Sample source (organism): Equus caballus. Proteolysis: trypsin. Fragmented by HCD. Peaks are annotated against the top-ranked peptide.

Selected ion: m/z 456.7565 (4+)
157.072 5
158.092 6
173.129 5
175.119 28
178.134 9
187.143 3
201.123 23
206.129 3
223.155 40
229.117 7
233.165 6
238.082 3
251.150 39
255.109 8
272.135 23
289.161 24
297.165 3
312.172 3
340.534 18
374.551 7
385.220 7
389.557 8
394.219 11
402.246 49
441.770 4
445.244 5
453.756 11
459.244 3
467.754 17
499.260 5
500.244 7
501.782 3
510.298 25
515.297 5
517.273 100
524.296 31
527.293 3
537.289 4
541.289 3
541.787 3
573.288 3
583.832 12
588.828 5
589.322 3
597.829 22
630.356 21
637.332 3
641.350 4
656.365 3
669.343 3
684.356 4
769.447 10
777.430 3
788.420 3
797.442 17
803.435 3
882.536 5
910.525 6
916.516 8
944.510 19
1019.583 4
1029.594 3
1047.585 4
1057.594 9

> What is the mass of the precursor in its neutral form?
(m/z − 1.00728) × 4 = 1822.997 Da.

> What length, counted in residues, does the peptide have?
Residue count: 14.

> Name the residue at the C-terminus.
Arginine [R].

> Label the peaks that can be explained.
517.273 y4 | 402.246 y3 | 223.155 a2 | 251.150 b2 | 524.296 b8++ | 175.119 y1 | 289.161 y2 | 201.123 int. ID-CO | 272.135 y2-NH3 | 597.829 b9++ | 630.356 y5 | 467.754 b7++ | 394.219 b6++ | 500.244 y4-NH3 | 385.220 y3-NH3 | 229.117 int. ID | 158.092 y1-NH3 | 588.828 b9-H2O++ | 499.260 y4-H2O | 1047.585 b8 | 1019.583 a8 | 537.289 int. KHRD | 589.322 b9-NH3++ | 459.244 b7-NH3++ | 777.430 y6 | 312.172 b7+++

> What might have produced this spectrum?
HLKHRDFLFIDINR
Estimated probability: 99%
Next best: nothing close

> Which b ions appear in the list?
b2, b6, b7, b8 and b9.